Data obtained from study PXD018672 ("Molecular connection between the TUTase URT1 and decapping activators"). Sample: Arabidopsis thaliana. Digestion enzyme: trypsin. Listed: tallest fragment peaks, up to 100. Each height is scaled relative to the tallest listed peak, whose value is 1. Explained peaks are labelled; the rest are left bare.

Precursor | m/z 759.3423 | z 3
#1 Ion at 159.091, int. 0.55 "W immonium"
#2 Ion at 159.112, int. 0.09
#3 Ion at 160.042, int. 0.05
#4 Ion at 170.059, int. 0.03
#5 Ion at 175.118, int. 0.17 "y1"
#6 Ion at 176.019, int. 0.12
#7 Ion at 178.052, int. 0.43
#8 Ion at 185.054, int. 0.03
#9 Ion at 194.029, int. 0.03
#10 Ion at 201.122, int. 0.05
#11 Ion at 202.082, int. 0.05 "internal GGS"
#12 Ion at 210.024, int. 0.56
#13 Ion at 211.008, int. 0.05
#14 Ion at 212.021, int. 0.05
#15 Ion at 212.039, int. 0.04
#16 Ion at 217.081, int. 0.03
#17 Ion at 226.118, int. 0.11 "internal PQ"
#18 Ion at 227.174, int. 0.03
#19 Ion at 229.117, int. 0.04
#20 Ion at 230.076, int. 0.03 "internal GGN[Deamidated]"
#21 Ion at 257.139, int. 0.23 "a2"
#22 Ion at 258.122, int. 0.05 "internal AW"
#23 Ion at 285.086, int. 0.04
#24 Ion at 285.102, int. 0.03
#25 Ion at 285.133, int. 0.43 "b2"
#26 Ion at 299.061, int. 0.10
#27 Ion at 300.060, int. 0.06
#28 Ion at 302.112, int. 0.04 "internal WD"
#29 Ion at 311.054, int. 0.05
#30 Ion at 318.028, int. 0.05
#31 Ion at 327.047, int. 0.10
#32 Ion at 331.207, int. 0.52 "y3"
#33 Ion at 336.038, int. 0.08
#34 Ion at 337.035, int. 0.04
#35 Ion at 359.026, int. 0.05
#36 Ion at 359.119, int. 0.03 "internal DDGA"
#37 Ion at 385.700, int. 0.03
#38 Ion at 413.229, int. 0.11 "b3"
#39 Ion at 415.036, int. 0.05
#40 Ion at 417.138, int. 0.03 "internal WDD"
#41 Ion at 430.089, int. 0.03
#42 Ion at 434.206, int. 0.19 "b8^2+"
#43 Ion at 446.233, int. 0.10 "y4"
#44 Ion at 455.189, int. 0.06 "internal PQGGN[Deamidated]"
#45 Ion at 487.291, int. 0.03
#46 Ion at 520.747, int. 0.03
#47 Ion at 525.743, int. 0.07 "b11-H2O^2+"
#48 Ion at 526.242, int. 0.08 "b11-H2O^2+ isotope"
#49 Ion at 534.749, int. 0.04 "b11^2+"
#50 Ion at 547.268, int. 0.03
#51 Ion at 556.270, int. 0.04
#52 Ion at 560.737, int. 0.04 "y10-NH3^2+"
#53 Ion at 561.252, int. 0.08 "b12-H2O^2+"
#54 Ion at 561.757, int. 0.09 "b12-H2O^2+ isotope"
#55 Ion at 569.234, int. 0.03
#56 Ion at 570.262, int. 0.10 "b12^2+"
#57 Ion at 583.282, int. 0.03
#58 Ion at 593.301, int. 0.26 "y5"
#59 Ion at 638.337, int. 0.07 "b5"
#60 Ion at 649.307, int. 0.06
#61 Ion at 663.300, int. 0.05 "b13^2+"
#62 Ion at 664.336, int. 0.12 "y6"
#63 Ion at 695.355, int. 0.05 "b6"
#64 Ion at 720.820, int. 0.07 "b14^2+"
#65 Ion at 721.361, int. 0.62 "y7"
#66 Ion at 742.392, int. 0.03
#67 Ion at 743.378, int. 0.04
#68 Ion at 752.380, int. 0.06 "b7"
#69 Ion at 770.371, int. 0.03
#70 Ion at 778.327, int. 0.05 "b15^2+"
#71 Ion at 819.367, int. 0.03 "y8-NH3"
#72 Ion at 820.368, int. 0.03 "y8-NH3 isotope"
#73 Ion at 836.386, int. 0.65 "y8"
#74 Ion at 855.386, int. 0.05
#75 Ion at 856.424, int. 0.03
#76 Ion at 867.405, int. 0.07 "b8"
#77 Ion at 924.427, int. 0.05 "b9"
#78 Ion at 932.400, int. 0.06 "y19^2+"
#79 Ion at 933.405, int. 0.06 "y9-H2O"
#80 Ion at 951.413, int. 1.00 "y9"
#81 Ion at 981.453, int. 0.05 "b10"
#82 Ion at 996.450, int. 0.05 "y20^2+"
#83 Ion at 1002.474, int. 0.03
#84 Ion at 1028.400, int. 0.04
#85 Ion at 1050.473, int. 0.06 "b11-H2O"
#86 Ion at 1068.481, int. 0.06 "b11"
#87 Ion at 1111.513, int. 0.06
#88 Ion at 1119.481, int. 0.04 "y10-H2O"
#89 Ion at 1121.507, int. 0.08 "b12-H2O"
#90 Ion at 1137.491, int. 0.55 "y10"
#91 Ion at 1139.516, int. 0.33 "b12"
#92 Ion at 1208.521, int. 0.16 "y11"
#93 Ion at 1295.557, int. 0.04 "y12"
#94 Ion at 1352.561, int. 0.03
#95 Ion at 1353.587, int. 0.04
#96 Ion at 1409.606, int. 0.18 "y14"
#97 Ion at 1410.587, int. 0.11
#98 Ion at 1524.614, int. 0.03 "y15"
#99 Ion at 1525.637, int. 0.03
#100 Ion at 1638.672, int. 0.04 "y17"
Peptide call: HFKPQGGN[Deamidated]GGSAWDDGAFDGVR 0.99
Modifications: deamidation on N8
Chemical formula: C99H138N30O33
Intensity explained: 72%
Cleavages seen: 18 of 21
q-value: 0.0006
Observed mass: 2275.005 Da
Stretches of unproven order: H1-F2, P4-Q5, G20-V21